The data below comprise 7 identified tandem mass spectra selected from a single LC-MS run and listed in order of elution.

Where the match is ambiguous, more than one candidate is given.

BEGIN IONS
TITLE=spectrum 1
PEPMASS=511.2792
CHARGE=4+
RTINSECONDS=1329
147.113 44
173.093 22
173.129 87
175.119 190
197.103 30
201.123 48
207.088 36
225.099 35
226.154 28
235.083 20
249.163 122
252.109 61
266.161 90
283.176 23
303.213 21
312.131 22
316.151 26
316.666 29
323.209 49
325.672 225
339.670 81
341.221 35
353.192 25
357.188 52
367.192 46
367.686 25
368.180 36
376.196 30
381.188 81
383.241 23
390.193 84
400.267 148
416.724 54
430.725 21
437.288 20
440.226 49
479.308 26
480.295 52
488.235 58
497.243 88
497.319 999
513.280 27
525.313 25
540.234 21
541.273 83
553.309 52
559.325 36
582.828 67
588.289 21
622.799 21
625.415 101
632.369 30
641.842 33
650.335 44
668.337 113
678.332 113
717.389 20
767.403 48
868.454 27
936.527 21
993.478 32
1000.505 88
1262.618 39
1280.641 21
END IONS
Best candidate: AERPSHTVDISSHKPPKR (confident)
Identified fragments: 497.32 y4; 175.12 y1; 400.27 y3; 249.16 y4 2+; 678.33 b6; 625.42 y5; 266.16 internal HK; 497.24 b9 2+; 173.13 internal TV-CO; 390.19 b7 2+; 541.27 b5; 339.67 b6 2+; 381.19 b7-H2O 2+; 582.83 y10 2+; 488.24 b9-H2O 2+; 357.19 b3; 480.30 y4-NH3; 323.21 internal KPP; 440.23 internal SSHK; 201.12 internal TV; 650.34 a6; 1262.62 b12-H2O; 207.09 internal SH-H2O; 225.10 internal SH; 993.48 b9; 632.37 y11 2+; 197.10 internal SH-CO; 226.15 internal KP; 513.28 a5; 479.31 y4-H2O; 316.15 internal TVD; 525.31 y9 2+; 353.19 internal SHK; 383.24 y3-NH3; 173.09 a2; 312.13 internal SSH; 588.29 b11-H2O 2+; 430.73 b8-H2O 2+; 303.21 y2

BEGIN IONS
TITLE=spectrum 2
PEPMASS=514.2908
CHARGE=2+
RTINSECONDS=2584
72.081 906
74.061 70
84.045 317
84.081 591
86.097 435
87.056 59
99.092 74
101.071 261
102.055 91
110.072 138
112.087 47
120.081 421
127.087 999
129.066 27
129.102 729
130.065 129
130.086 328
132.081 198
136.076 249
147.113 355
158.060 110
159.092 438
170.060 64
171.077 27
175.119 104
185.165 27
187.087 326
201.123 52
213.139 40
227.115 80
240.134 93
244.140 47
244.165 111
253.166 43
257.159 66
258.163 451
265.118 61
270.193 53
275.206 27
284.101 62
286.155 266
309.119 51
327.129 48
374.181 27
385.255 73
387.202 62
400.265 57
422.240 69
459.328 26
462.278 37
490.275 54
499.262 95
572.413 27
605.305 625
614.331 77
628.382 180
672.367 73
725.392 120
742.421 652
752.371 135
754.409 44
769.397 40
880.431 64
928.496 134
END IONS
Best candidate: VWNDLRPK (confident)
Identified fragments: 72.08 imm. V; 129.10 y1-H2O; 742.42 y6; 84.08 imm. K-NH3; 258.16 a2; 159.09 imm. W; 86.10 imm. L/I; 147.11 y1; 130.09 y1-NH3; 286.16 b2; 628.38 y5; 928.50 y7; 725.39 y6-NH3; 244.17 y2; 499.26 internal NDLR; 87.06 imm. N; 400.27 y3; 112.09 imm. R-NH3

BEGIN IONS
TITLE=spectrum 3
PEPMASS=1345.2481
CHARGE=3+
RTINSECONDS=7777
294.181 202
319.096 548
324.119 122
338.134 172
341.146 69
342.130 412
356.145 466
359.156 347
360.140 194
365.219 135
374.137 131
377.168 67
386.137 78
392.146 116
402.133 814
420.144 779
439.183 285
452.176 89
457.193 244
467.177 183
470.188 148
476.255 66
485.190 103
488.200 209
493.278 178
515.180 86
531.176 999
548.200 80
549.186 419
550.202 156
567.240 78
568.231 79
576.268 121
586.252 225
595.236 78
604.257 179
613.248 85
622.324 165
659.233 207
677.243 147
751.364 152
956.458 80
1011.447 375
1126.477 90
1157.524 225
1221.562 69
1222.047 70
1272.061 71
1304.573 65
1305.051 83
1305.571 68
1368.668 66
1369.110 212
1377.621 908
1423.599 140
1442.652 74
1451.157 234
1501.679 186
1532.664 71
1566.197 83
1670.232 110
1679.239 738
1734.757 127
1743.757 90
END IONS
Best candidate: (ac)-M(ox)ETEQPEETFPNTETNGEFGKRPAEDMEEEQAFK (confident)
Identified fragments: 531.18 b4-H2O; 1377.62 y24 2+; 402.13 b3-H2O; 420.14 b3; 1679.24 y29 2+; 319.10 b2; 356.15 b3-CH4SO; 549.19 b4; 342.13 internal ETE-H2O; 1011.45 y8; 359.16 internal TEQ; 457.19 internal PEET; 1451.16 y25 2+; 1369.11 y24-NH3 2+; 488.20 internal ETEQ; 659.23 b5-H2O; 294.18 y2; 360.14 internal ETE; 1501.68 y26 2+; 493.28 y4; 622.32 y5; 751.36 y6; 677.24 b5; 1423.60 y12; 365.22 y3; 1734.76 y30-NH3 2+; 392.15 a3; 1670.23 y29-H2O 2+; 485.19 b4-CH4SO; 1126.48 y9; 613.25 b5-CH4SO; 1566.20 y27 2+; 956.46 y16 2+; 1442.65 y25-NH3 2+; 1272.06 y22 2+; 341.15 internal TEQ-H2O; 476.26 y4-NH3

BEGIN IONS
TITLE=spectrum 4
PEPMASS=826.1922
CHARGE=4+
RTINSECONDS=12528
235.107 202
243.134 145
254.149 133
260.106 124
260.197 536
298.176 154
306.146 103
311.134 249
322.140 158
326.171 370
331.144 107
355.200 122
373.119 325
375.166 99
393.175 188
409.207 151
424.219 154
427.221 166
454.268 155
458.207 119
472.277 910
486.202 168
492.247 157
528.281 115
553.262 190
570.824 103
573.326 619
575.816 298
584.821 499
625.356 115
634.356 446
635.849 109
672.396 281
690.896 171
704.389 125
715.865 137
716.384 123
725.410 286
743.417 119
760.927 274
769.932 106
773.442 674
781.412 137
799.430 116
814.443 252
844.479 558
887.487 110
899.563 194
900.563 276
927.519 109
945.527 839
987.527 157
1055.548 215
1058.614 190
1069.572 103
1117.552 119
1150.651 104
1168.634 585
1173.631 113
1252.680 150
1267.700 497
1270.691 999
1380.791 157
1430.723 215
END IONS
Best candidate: VGTETVRAPGSLVISAYAVC(cam)PDITATVTPDLK (confident)
Identified fragments: 1270.69 y12; 472.28 y4; 945.53 y9; 773.44 y7; 573.33 y5; 1168.63 b12; 844.48 y8; 260.20 y2; 584.82 b12 2+; 1267.70 b13; 634.36 b13 2+; 326.17 internal PDI; 373.12 internal C(cam)PD; 575.82 b12-H2O 2+; 725.41 b15-H2O 2+; 672.40 y6; 760.93 b16-H2O 2+; 814.44 b8; 1430.72 y13; 1055.55 b11; 235.11 internal AY; 1058.61 y10; 393.18 internal SAYA; 690.90 b14 2+; 486.20 internal C(cam)PDI; 427.22 internal PDIT; 322.14 internal SAY; 1380.79 b14; 454.27 y4-H2O; 298.18 internal VTP; 1252.68 y12-H2O; 715.87 y13 2+; 260.11 internal VC(cam); 355.20 internal PGSL; 625.36 b13-H2O 2+; 528.28 b11 2+; 1173.63 y11; 927.52 y9-H2O; 635.85 y12 2+; 331.14 internal AVC(cam); 769.93 b16 2+; 306.15 internal AYA

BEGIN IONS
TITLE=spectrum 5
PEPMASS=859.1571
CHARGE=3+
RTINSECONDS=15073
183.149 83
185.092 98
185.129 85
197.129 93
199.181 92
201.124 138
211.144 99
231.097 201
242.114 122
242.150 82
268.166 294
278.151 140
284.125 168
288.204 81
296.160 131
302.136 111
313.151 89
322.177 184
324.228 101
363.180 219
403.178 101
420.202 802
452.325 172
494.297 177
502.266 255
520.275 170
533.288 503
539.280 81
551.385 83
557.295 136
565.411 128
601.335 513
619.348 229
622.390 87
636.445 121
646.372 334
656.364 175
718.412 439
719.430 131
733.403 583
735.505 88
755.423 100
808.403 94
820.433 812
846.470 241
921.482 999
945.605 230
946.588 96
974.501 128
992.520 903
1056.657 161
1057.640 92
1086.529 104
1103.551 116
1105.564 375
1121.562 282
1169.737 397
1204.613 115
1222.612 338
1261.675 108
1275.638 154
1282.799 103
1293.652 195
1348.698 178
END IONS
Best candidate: (pyro)-QLPPTVVKPLILATEATSSLLGGMR (confident)
Identified fragments: 921.48 y9; 992.52 y10; 820.43 y8; 420.20 y4; 733.40 y7; 601.34 b6-H2O; 533.29 y5; 718.41 b7; 1169.74 b11; 1222.61 y12; 646.37 y6; 1121.56 y11; 502.27 b5-H2O; 619.35 b6; 363.18 y3; 231.10 internal TE; 1293.65 y13; 322.18 b3; 494.30 internal PPTVV; 452.33 internal KPLI; 520.28 b5; 284.13 internal ATE-H2O; 1056.66 b10; 1275.64 y13-H2O; 278.15 internal PPT-H2O; 201.12 internal TV; 296.16 internal PPT; 719.43 b14-NH3 2+; 974.50 y10-H2O; 1103.55 y11-H2O; 1204.61 y12-H2O; 302.14 internal ATE; 1282.80 b12; 403.18 y4-NH3; 324.23 internal PLI; 211.14 internal LP; 197.13 a2; 622.39 internal PPTVVK; 185.13 internal LA; 183.15 internal LP-CO

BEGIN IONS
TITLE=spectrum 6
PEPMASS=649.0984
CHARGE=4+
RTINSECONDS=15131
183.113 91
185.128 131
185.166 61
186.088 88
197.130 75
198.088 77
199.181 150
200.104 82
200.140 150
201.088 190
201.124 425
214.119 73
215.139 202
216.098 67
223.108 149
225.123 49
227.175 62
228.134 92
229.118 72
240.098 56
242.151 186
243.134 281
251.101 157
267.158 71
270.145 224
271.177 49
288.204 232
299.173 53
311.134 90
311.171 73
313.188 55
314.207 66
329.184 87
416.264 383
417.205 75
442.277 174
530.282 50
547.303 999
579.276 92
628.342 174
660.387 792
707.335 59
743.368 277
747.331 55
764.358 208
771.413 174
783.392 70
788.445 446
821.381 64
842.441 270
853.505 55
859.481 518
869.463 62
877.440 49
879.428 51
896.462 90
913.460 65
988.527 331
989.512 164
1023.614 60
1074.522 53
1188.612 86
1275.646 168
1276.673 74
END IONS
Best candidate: YSSQLANLQSLLSSLEAQLMQIR (confident)
Identified fragments: 547.30 y4; 660.39 y5; 859.48 y7; 788.45 y6; 201.12 internal SL; 416.26 y3; 988.53 y8; 243.13 internal LE; 288.20 y2; 764.36 b7; 215.14 internal LE-CO; 201.09 internal EA; 242.15 internal QL; 771.41 y6-NH3; 251.10 b2; 199.18 internal LL-CO; 200.14 internal NL-CO; 223.11 a2; 185.13 internal LA; 579.28 b5; 228.13 internal NL; 183.11 internal SL-H2O; 186.09 internal AN; 329.18 internal SQL; 200.10 internal AQ; 198.09 internal SQ-H2O; 311.17 internal SQL-H2O; 216.10 internal SQ; 314.21 internal SLL; 227.18 internal LL; 313.19 internal QLA; 747.33 b7-NH3; 1074.52 b10-H2O; 299.17 internal LAN; 530.28 y4-NH3; 877.44 b8; 225.12 internal LE-H2O; 271.18 y2-NH3

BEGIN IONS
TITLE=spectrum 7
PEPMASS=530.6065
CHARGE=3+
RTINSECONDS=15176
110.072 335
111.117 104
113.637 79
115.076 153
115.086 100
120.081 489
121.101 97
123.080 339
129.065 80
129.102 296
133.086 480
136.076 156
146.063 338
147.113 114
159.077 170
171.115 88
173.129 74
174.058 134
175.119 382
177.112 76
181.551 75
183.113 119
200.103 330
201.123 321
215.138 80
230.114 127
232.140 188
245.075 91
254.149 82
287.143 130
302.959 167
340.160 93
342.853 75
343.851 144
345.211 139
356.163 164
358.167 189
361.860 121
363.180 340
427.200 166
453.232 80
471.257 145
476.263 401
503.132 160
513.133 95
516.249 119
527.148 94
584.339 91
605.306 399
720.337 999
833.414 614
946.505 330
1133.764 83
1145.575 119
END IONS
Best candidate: (ac)-MISAAQLLDELMGR (confident)
Identified fragments: 720.34 y6; 833.41 y7; 476.26 y4; 605.31 y5; 175.12 y1; 363.18 y3; 146.06 a1; 200.10 internal AQ; 946.51 y8; 201.12 internal IS; 232.14 y2; 159.08 internal SA; 427.20 b4-H2O; 356.16 b3-H2O; 174.06 b1; 287.14 b2; 230.11 internal SAA; 516.25 b5; 183.11 internal IS-H2O; 245.08 internal DE; 173.13 internal IS-CO

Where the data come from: The material is from Homo sapiens. Proteins were subjected to digestion with trypsin. Peptide fragmentation: HCD.